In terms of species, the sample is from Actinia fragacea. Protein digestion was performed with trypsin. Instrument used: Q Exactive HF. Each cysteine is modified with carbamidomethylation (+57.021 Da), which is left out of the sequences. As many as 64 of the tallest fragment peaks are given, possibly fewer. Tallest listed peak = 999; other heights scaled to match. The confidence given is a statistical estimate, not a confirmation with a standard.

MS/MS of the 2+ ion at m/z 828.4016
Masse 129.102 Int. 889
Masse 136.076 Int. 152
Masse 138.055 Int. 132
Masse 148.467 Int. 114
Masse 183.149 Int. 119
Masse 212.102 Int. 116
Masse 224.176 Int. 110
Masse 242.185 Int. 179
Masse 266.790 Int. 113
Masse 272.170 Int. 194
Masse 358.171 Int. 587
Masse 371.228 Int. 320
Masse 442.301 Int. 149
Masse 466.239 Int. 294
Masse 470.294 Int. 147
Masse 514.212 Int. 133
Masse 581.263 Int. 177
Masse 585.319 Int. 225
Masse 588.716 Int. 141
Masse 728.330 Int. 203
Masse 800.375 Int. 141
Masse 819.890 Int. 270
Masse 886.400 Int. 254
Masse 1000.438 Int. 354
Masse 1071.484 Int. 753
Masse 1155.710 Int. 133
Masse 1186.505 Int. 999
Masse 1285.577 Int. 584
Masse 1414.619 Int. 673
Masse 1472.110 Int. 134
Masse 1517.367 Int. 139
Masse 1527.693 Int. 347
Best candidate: KLEVDANSAFDQYR [99%]
Theoretical neutral mass: 1654.7951 Da | Matched intensity: 67% | Bonds covered: 10 of 13 | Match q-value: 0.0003 | Observed mass: 1654.789 Da | Residues whose order the peaks leave open: S8-A9, Q12-R14
Peak assignments:
1186.505 y10
1071.484 y9
1414.619 y12
1285.577 y11
1000.438 y8
1527.693 y13
371.228 b3
466.239 y3
819.890 parent-NH3++
886.400 y7
585.319 b5
728.330 y5
242.185 b2
581.263 y4
136.076 immonium Y
442.301 a4
470.294 b4
224.176 b2-H2O